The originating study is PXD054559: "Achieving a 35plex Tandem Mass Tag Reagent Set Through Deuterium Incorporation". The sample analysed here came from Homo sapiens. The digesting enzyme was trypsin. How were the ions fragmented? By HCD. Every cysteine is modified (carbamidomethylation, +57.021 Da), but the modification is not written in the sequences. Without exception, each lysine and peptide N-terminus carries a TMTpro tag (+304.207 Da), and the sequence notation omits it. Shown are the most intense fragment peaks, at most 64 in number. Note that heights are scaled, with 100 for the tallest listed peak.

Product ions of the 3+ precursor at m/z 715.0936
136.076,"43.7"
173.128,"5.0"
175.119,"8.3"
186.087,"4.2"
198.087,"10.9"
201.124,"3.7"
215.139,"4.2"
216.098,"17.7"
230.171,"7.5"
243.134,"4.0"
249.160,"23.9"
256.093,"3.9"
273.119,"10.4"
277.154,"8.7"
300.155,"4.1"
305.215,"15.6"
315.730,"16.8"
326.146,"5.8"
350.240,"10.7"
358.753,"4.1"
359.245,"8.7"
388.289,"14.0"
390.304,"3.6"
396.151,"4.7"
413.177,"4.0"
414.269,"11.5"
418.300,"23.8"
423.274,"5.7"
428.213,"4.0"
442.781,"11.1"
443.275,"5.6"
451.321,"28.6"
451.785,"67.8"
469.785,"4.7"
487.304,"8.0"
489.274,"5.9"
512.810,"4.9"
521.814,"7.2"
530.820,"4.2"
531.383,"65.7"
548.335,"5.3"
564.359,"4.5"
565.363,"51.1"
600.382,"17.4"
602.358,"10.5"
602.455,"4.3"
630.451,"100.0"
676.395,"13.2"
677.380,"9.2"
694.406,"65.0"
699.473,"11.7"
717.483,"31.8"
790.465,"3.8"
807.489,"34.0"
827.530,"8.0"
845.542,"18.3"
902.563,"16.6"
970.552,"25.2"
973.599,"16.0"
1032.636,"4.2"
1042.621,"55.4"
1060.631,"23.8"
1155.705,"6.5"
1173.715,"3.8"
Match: LLVSQGASIYIENK
Estimated confidence: 0.99
Could also be: none found
Modifications: only the fixed ones
Calculated monoisotopic mass: 2142.2546 Da
Mass error: +2.1 ppm
Share of listed intensity explained: 75%
Cleavages seen: 13 of 13
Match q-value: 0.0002
Protein match: 26S proteasome non-ATPase regulatory subunit 10 (PSMD10, O75832)
Measured neutral mass: 2142.259 Da
Order taken from the database: none
Interpreted peaks:
ion	m/z
imm. Y	136.076
int SI-CO	173.128
int QG	186.087
int SQ-H2O	198.087
int SI	201.124
int IE-CO	215.139
int SQ	216.098
int IE	243.134
int IY-CO	249.160
int SQG	273.119
int IY	277.154
tag ion	305.215
a1	390.304
b1	418.300
y1	451.321
b2	531.383
y2-NH3	548.335
y2	565.363
a3	602.455
b3	630.451
y3-H2O	676.395
y3-NH3	677.380
y3	694.406
b4-H2O	699.473
b4	717.483
y4-NH3	790.465
y4	807.489
b5-H2O	827.530
b5	845.542
b6	902.563
y5	970.552
b7	973.599
a8	1032.636
b8-H2O	1042.621
b8	1060.631
b9-H2O	1155.705
b9	1173.715